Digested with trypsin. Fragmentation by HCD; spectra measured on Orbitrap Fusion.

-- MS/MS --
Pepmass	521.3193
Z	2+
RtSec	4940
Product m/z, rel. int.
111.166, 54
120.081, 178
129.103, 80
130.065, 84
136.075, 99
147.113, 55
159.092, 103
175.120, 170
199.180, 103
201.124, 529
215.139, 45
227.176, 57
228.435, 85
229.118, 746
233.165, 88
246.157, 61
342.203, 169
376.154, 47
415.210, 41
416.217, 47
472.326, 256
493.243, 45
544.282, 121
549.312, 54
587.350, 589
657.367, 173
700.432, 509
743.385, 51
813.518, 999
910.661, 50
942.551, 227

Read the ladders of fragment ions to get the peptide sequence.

The 2+ precursor at m/z 521.3193 corresponds to a neutral mass of 1040.624 Da.

y ions, from the C-terminus, starting at water plus a proton (19.018):
y1 175.120: +156.102 = R
y2 246.157: +71.037 = A
y4 472.326: +226.169 = maybe L/I + L/I
y5 587.350: +115.024 = D
y6 700.432: +113.082 = L/I
y7 813.518: +113.086 = L/I
y8 942.551: +129.033 = E
MH+ exceeds the last y ion by 99.08, corresponding to V

b ladder from the N-terminus, baseline proton = 1.007:
b2 229.118: +228.111 = tentatively D + L/I, or E + V, or M + P, order unknown
b3 342.203: +113.085 = L/I

From these steps alone: VELLD[226.169]AR. Mass does not tell L from I, so L stands for either.

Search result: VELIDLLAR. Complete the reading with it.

226.169 Da is LL, whose residues add up to 226.168.
Calculated mass 1040.623 Da; observed 1040.624 Da.

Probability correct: 0.99
Fragment assignments: {"175.120": "y1", "246.157": "y2", "472.326": "y4", "587.350": "y5", "700.432": "y6", "813.518": "y7", "942.551": "y8", "229.118": "b2", "342.203": "b3", "201.124": "a2", "199.180": "int(LI-CO)", "227.176": "int(LI)"}